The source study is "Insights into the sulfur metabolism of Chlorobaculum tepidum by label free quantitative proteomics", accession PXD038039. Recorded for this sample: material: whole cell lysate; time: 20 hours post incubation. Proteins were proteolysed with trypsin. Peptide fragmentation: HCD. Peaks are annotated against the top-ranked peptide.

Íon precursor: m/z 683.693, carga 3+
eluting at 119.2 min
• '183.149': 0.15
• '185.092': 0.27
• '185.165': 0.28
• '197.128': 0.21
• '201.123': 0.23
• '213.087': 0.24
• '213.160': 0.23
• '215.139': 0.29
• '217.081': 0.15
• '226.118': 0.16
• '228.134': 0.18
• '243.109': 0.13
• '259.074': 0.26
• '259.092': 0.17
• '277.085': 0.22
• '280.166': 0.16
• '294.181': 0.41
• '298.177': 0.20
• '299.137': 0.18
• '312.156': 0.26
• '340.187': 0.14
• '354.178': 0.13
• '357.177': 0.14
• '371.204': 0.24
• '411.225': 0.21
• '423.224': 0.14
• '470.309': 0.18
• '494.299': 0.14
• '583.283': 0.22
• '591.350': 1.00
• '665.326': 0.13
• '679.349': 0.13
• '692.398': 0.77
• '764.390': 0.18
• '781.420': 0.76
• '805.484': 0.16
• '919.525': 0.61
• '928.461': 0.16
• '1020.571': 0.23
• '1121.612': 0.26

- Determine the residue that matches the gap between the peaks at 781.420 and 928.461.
  The gap comes to 147.041. The residue that fits is methionine (M) with oxidation, residue mass 147.035.

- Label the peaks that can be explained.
  PS internal 185.092
IT-H2O internal 197.128
SI internal 201.123
PD internal 213.087
IT internal 215.139
b2-NH3 226.118
NI internal 228.134
NQ internal 243.109
PSI-H2O internal 280.166
y2 294.181
PSI internal 298.177
PDV internal 312.156
b3-NH3 354.178
b3 371.204
PDVV internal 411.225
y4 494.299
b5 583.283
y5 591.350
b6-NH3 665.326
b12++ 679.349
y6 692.398
b7-NH3 764.390
b7 781.420
y7 805.484
y8 919.525
b8 928.461
y9 1020.571
y10 1121.612

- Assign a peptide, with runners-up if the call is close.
  1. KNQPDVVM(ox)TTNITPSIFK, 0.99

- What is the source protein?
  Magnesium-protoporphyrin IX monomethyl ester oxidative cyclase, 66 kDa subunit (bchE, H2VFK1), residues 62 to 79.

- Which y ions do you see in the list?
  y2, y4, y5, y6, y7, y8, y9 and y10.

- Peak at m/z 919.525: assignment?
  It is y8 at m/z 919.525: the last 8 residues (NITPSIFK), charge 1+.

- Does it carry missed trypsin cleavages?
  Yes, 1; the enzyme did not cut after K1.